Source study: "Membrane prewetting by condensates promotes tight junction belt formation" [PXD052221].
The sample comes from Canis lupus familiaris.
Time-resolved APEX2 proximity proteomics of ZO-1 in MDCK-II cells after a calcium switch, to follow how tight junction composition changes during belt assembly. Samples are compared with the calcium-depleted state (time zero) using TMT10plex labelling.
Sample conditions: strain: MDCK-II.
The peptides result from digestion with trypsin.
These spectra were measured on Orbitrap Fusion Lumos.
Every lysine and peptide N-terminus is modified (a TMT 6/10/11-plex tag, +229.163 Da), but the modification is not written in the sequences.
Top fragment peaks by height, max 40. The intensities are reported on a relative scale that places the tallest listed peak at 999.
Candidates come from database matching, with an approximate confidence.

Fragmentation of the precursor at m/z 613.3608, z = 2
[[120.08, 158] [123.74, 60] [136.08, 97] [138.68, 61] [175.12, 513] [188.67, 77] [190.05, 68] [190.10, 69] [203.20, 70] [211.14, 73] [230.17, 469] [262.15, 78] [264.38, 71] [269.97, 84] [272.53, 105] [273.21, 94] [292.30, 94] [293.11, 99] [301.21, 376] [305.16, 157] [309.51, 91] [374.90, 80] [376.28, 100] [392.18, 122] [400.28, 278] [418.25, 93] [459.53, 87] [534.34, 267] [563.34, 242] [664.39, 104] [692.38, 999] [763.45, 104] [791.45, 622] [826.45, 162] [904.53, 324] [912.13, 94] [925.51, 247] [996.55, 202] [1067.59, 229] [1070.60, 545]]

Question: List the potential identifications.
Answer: AVYEVLFR (almost certain, 99%)

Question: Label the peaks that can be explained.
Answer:
| m/z | ion |
|---|---|
| 692.38 | b4 |
| 791.45 | b5 |
| 175.12 | y1 |
| 230.17 | tag ion |
| 301.21 | b1 |
| 904.53 | b6 |
| 400.28 | b2 |
| 534.34 | y4 |
| 925.51 | y7 |
| 563.34 | b3 |
| 826.45 | y6 |
| 120.08 | immonium F |
| 305.16 | y2-NH3 |
| 392.18 | internal VYE |
| 664.39 | a4 |
| 763.45 | a5 |
| 293.11 | internal YE |
| 136.08 | immonium Y |
| 273.21 | a1 |
| 418.25 | y3-NH3 |

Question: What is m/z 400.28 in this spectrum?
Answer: m/z 400.28 is due to b2, that is, the first 2 residues (AV), charge 1+.